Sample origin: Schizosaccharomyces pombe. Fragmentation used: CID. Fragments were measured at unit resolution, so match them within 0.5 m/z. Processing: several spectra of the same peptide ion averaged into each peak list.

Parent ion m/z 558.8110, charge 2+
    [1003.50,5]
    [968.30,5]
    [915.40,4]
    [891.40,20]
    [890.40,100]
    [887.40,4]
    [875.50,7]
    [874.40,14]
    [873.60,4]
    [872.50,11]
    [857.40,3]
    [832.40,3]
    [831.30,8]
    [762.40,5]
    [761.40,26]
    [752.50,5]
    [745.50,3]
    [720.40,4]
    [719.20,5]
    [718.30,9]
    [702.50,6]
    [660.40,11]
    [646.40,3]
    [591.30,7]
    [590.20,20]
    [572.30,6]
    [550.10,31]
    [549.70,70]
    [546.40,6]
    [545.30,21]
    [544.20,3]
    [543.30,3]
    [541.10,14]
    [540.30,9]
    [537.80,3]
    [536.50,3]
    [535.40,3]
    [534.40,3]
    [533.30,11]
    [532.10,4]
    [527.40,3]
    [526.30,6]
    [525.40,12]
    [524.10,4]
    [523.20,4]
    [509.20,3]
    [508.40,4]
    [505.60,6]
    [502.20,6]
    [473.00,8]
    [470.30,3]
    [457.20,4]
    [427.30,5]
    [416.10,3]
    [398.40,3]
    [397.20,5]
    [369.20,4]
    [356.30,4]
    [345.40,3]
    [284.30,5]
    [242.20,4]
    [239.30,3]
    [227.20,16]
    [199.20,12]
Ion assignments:
  890.40 y8
  549.70 precursor-18^2
  761.40 y7
  545.30 y5
  891.40 y8 isotope
  227.20 b2
  199.20 a2
  872.50 y8-18
  660.40 y6
  572.30 b5
  546.40 y5 isotope
  1003.50 y9
  762.40 y7 isotope
  457.20 b4
  356.30 b3
  242.20 y2-18
  873.60 y8-18 isotope
  857.40 b8
Likeliest peptide: ILETDPTSIK [confident, 99%]
Modified residues: none
Chemical formula: C49H85N11O18
Theoretical neutral mass: 1115.6074 Da
Explained intensity: 54%
Protein match: Nucleoporin alm1 (alm1, Q9UTK5)
Position in protein: 266-275
Taxon: Schizosaccharomyces pombe
Order not fixed by the main ion series: P6-S8, I9-K10